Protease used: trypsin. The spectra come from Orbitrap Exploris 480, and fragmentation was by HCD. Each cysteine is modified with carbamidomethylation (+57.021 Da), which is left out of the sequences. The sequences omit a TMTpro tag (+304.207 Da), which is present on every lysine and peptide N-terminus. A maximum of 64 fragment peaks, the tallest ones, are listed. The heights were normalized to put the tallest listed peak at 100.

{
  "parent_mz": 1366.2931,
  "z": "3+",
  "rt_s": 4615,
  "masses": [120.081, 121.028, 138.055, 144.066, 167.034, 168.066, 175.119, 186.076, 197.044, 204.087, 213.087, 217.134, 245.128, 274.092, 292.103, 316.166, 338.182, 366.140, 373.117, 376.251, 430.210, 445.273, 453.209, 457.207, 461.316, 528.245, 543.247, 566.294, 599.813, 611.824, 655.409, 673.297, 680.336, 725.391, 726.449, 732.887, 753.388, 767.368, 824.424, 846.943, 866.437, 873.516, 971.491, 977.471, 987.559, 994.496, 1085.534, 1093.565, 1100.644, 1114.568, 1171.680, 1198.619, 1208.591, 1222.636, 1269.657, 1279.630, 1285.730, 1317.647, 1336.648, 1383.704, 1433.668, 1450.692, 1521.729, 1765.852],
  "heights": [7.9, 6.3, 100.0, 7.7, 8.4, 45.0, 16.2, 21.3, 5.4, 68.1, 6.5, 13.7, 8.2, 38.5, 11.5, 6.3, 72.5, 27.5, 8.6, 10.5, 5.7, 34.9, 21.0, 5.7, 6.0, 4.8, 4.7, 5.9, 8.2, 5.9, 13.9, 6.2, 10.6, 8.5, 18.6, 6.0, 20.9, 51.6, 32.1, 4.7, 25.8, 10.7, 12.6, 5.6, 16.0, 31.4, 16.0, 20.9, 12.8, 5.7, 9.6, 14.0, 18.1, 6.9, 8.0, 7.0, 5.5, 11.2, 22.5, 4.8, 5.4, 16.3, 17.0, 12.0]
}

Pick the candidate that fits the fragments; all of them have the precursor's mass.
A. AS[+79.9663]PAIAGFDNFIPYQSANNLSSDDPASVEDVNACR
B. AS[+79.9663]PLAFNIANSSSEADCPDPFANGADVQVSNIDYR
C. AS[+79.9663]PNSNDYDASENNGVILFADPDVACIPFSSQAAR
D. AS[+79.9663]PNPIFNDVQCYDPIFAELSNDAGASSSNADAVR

The answer is AS[+79.9663]PLAFNIANSSSEADCPDPFANGADVQVSNIDYR, option B.

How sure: very high, 99%
Assigned peaks: 120.081 (imm. F) | 175.119 (y1+) | 213.087 (int PD) | 217.134 (int PF-CO) | 245.128 (int PF) | 316.166 (int PFA) | 338.182 (y2+) | 373.117 (int DCP) | 376.251 (b1+) | 430.210 (int PFAN) | 445.273 (b2-H3PO4+) | 453.209 (y3+) | 457.207 (int PDPF) | 528.245 (int PDPFA) | 543.247 (b2+) | 566.294 (y4+) | 655.409 (b4-H3PO4+) | 680.336 (y5+) | 725.391 (a4+) | 726.449 (b5-H3PO4+) | 753.388 (b4+) | 767.368 (y6+) | 824.424 (b5+) | 866.437 (y7+) | 873.516 (b6-H3PO4+) | 971.491 (b6+) | 977.471 (y8-NH3+) | 987.559 (b7-H3PO4+) | 994.496 (y8+) | 1085.534 (b7+) | 1093.565 (y9+) | 1100.644 (b8-H3PO4+) | 1171.680 (b9-H3PO4+) | 1198.619 (b8+) | 1208.591 (y10+) | 1269.657 (b9+) | 1279.630 (y11+) | 1285.730 (b10-H3PO4+) | 1336.648 (y12+) | 1383.704 (b10+) | 1433.668 (y13-NH3+) | 1450.692 (y13+) | 1521.729 (y14+) | 1765.852 (y16+)